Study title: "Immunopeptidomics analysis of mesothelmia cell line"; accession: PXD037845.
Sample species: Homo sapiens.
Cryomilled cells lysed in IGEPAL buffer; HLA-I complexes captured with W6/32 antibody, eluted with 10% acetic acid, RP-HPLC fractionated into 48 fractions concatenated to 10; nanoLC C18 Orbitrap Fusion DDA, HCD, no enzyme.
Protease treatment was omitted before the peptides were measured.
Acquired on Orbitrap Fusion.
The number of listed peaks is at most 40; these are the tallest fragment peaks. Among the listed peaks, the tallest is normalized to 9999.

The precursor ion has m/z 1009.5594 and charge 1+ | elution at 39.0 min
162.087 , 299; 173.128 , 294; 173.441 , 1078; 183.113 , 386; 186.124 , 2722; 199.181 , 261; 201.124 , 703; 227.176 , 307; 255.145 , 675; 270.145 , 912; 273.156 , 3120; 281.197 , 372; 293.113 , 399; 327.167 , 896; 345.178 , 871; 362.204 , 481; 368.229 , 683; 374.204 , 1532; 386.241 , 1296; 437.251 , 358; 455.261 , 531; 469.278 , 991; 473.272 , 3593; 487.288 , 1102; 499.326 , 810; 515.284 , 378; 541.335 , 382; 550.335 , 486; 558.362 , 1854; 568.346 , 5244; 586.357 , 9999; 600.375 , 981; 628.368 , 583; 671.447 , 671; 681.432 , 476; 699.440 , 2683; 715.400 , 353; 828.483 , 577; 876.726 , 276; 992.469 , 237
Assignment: VTSGKIIEY (confident)
Mods: none
Theoretical neutral mass: 1008.5492 Da
Error: +2.9 ppm
Residues whose order the peaks leave open: V1-T2, S3-G4
Peaks accounted for:
- a2, 173.128
- internal-GK, 186.124
- internal-II-CO, 199.181
- b2, 201.124
- internal-II, 227.176
- internal-SGK-H2O, 255.145
- internal-SGK, 273.156
- y2-H2O, 293.113
- b4-H2O, 327.167
- b4, 345.178
- internal-TSGK, 374.204
- internal-SGKI, 386.241
- b5-H2O, 455.261
- b5, 473.272
- a6, 558.362
- b6-H2O, 568.346
- b6, 586.357
- a7, 671.447
- b7-H2O, 681.432
- b7, 699.440
- b8, 828.483